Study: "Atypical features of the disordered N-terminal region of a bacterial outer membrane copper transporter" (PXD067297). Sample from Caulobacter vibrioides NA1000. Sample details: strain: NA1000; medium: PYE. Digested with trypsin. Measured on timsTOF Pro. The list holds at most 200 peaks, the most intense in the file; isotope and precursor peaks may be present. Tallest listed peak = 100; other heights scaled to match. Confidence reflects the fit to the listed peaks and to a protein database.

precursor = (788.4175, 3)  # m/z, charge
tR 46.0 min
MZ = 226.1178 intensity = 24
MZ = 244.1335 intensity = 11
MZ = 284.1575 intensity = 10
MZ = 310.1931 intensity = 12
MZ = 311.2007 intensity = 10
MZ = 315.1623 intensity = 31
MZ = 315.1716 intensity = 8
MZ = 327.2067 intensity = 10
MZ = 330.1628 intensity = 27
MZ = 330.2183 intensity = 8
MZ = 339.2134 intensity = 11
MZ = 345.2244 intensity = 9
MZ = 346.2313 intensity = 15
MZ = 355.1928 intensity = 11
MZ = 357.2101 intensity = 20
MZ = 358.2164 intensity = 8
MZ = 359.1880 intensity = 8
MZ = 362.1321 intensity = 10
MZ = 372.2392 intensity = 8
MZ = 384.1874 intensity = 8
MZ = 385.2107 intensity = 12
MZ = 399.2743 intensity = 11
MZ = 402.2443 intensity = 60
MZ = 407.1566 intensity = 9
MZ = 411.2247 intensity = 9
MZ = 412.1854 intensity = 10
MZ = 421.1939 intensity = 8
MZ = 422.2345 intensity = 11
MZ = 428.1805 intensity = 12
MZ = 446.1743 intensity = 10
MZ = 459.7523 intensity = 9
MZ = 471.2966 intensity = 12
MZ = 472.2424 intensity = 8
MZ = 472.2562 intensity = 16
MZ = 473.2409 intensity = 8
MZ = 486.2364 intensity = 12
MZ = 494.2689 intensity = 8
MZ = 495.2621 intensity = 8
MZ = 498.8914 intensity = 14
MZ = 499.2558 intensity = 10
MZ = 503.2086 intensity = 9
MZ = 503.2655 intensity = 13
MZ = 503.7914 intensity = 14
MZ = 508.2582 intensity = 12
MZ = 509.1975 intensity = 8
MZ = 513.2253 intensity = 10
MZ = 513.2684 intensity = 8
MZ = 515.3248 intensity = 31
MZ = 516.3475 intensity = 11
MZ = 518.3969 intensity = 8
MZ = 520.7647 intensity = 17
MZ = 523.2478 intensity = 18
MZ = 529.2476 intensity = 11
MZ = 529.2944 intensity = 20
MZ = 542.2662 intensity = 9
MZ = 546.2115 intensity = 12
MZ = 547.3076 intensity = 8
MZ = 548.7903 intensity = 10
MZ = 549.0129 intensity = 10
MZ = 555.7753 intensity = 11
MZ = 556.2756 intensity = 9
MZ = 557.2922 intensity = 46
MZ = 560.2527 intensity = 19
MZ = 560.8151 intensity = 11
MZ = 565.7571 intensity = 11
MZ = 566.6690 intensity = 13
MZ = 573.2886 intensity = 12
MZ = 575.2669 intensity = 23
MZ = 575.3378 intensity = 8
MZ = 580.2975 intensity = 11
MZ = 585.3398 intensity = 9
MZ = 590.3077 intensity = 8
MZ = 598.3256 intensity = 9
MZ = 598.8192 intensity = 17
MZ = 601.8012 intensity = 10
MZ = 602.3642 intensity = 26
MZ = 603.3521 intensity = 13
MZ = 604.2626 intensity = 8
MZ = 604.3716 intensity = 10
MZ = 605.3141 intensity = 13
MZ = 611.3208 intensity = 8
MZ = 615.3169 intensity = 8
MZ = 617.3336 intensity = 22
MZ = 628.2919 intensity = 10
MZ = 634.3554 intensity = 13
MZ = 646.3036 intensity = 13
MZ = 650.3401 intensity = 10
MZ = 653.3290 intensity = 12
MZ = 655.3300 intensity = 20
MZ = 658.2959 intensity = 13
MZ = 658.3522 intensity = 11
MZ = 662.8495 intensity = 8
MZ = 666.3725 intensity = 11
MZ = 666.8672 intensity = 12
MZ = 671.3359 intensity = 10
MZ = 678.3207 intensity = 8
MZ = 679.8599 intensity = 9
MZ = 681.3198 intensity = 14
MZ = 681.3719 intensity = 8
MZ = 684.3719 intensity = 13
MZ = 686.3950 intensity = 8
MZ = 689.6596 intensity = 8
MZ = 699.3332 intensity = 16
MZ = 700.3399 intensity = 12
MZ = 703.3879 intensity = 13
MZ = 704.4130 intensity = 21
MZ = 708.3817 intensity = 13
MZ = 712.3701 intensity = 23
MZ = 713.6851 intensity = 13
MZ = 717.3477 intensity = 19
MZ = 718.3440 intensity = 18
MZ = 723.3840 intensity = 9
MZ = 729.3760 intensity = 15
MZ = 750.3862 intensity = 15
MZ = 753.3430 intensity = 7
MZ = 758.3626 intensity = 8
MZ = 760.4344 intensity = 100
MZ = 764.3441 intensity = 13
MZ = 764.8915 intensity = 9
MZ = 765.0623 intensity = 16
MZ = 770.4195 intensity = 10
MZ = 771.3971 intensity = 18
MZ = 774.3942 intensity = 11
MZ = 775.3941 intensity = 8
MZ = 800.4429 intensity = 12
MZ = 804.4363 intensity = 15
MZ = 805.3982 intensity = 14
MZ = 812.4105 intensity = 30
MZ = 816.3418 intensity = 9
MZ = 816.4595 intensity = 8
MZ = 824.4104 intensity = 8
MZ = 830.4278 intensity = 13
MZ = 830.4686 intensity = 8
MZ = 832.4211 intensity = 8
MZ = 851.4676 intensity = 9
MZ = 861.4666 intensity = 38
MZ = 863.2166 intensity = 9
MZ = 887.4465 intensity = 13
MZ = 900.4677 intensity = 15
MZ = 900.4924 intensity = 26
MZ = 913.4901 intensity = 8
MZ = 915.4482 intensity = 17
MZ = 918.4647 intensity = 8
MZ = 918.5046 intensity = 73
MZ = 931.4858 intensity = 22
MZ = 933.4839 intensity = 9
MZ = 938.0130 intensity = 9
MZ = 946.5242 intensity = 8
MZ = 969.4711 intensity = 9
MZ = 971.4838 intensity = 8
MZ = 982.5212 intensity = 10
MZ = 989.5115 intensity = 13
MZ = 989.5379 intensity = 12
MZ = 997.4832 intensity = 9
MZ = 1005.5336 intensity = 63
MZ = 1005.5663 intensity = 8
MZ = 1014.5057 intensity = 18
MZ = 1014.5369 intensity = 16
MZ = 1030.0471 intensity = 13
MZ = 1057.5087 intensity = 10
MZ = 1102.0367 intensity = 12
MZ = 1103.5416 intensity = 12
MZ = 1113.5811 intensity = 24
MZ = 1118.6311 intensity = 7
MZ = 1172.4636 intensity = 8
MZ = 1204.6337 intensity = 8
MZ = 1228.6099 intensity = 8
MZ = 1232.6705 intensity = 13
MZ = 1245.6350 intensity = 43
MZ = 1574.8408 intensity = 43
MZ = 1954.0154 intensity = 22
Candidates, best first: {"AATIDSSALTTVNLSGTGTSLGIGR": "99%"}
Modifications: none
Intensity explained: 34%
Backbone bonds with an ion: 18 of 24
Taxon: Caulobacter vibrioides
Observed mass: 2362.231 Da
Specificity: one end was not made by the enzyme
Stretches of unproven order: A1-T3, G18-T19, I23-R25
Peak assignments:
226.1178	b3-H2O
244.1335	b3
345.2244	y3
357.2101	b4
358.2164	b4 13C
402.2443	y4
422.2345	y9-H2O 2+
459.7523	y10 2+
472.2424	b5
494.2689	y11-H2O 2+
503.2655	y11 2+
515.3248	y5
585.3398	y6-NH3
602.3642	y6
628.2919	b7-H2O
646.3036	b7
666.3725	y14 2+
686.3950	y7-NH3
699.3332	b8-H2O
700.3399	b8-H2O 13C
708.3817	y15-NH3 2+
717.3477	b8
760.4344	y8
812.4105	b9-H2O
830.4278	b9
861.4666	y9
900.4924	y10-H2O
918.5046	y10
931.4858	b10
938.0130	y20-NH3 2+
946.5242	y20 2+
1005.5336	y11
1014.5057	b11-H2O
1113.5811	b12-H2O
1118.6311	y12
1228.6099	b13-NH3
1232.6705	y13
1245.6350	b13